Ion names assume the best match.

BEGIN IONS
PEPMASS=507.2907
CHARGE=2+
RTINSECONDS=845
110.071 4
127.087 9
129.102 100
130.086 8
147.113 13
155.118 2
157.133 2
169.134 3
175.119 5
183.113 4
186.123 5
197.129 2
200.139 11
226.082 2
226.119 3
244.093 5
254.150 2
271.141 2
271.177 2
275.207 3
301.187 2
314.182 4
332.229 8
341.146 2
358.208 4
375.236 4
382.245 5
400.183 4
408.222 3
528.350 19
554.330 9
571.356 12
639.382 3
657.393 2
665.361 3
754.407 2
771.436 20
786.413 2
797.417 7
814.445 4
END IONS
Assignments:
129.102 y1-H2O
771.436 y7
528.350 y5
147.113 y1
130.086 y1-NH3
332.229 y3
382.245 internal PVGK
226.119 b2-NH3
639.382 y6-H2O
275.207 y2
254.150 internal PVG
754.407 y7-NH3
657.393 y6
341.146 internal NEP
Suggested sequence: (+43.01)-AKNEPVGKK
P(correct): 0.99
Elemental formula: C43H76N14O14 | Theoretical neutral mass: 1012.5665 Da | Precursor error: +0.3 ppm | Explained intensity: 62% | Bonds covered: 6 of 8 | Organism: Homo sapiens | Residues whose order the peaks leave open: A1-K2, P5-V6

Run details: This one is from Homo sapiens. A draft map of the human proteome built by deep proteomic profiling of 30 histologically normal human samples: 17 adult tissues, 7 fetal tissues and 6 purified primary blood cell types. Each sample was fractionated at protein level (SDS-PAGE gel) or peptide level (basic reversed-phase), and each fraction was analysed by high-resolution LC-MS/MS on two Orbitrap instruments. Sample details: clinical group: histologically normal; time: adult; material: CD4+ T cells; extract: SDS-PAGE gel protein fractionation; method: gel fractionation, LTQ Orbitrap Velos; fraction: 37. Proteolysis was carried out with trypsin. The method of fragmentation was HCD.